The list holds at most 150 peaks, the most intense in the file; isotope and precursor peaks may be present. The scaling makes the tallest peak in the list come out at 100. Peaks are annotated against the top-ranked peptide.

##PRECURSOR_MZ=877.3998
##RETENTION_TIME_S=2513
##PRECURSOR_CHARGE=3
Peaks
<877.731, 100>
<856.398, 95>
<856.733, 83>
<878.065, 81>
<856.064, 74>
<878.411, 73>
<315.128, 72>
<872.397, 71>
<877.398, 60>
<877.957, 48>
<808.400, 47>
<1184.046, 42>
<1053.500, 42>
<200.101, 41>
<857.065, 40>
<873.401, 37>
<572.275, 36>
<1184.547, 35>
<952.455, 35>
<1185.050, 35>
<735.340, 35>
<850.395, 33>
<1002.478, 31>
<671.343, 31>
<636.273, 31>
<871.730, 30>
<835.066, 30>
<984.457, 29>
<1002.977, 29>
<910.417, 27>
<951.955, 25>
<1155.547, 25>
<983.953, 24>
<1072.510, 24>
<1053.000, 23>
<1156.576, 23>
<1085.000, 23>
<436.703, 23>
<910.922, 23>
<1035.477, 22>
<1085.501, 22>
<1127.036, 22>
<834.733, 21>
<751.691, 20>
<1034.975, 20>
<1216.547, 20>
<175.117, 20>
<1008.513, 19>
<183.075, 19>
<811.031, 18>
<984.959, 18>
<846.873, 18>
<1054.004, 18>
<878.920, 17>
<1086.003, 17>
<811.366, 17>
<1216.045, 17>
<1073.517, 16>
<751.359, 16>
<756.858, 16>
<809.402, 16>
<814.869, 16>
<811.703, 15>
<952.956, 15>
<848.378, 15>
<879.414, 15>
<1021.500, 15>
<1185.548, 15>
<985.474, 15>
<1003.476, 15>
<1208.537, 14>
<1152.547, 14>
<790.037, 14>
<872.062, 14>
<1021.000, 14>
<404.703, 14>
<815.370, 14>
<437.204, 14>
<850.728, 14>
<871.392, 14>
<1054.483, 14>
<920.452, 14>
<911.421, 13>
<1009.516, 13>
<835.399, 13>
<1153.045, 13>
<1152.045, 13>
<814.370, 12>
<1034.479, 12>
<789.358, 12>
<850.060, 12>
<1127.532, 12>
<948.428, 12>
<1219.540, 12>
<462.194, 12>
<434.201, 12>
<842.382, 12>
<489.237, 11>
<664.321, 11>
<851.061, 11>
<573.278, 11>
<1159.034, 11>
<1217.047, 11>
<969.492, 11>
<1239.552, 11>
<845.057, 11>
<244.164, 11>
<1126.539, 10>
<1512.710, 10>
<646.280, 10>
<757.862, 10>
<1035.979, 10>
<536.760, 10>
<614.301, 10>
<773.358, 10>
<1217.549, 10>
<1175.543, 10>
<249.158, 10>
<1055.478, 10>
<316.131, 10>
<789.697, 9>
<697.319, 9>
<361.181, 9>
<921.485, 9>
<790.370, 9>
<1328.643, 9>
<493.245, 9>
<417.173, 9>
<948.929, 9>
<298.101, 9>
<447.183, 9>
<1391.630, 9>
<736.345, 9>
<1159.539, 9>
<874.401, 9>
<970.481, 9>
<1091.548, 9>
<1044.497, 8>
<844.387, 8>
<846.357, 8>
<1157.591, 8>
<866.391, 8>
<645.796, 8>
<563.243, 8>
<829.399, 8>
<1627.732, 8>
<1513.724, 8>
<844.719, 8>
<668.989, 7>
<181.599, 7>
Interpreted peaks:
175.117: y1
361.181: y3
489.237: y4
636.273: y5
735.340: y6
872.397: y7
436.703: y7^2+
985.474: y8
493.245: y8^2+
1072.510: y9
536.760: y9^2+
1219.540: y10
645.796: y11^2+
1391.630: y12
910.417: y16^2+
983.953: y17^2+
1034.479: y18^2+
1085.000: y19^2+
1216.045: y21^2+
811.031: y21^3+
200.101: b2
315.128: b3
462.194: b4
563.243: b5
1054.483: b9
1239.552: b11
948.428: b17^2+
572.275: y5-64
671.343: y6-64
808.400: y7-64
404.703: y7-64^2+
921.485: y8-64
1008.513: y9-64
1155.547: y10-64
1512.710: y14-64
1627.732: y15-64
951.955: y17-64^2+
1002.478: y18-64^2+
1053.000: y19-64^2+
1184.046: y21-64^2+
183.075: b2-17
298.101: b3-17
646.280: b6-18
697.319: b13-18^2+
434.201: a4
856.064: parent-64^3+
871.392: parent-18^3+
871.730: parent-17^3+
877.398: parent^3+
316.131: b3 M+1
437.204: y7^2+ M+1
573.278: y5-64 M+1
736.345: y6 M+1
809.402: y7-64 M+1
811.366: y21^3+ M+1
811.703: y21^3+ M+2
856.398: parent-64^3+ M+1
856.733: parent-64^3+ M+2
857.065: parent-64^3+ M+3
872.062: parent-17^3+ M+1
873.401: y7 M+1
874.401: y7 M+2
877.731: parent^3+ M+1
878.065: parent^3+ M+2
910.922: y16^2+ M+1
911.421: y16^2+ M+2
948.929: b17^2+ M+1
952.455: y17-64^2+ M+1
952.956: y17-64^2+ M+2
984.457: y17^2+ M+1
984.959: y17^2+ M+2
1002.977: y18-64^2+ M+1
1003.476: y18-64^2+ M+2
1009.516: y9-64 M+1
1034.975: y18^2+ M+1
1035.477: y18^2+ M+2
1035.979: y18^2+ M+3
1053.500: y19-64^2+ M+1
1054.004: y19-64^2+ M+2
1055.478: b9 M+1
1073.517: y9 M+1
1085.501: y19^2+ M+1
1086.003: y19^2+ M+2
1184.547: y21-64^2+ M+1
1185.050: y21-64^2+ M+2
1185.548: y21-64^2+ M+3
1216.547: y21^2+ M+1
1217.047: y21^2+ M+2
1217.549: y21^2+ M+3
1513.724: y14-64 M+1
ID: AQDFTTFKDGQTAM(+15.99)SIHVM(+15.99)QGER
How sure: secure, 99%
Molecular formula: C110H172N32O39S2; Intensity explained: 72%; Bonds covered: 18 of 22; Stretches of unproven order: A1-Q2, K8-D9, G10-Q11, G21-E22

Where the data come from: For digestion, trypsin was used. The measurements used Orbitrap Fusion Lumos as the mass spectrometer and HCD for fragmentation.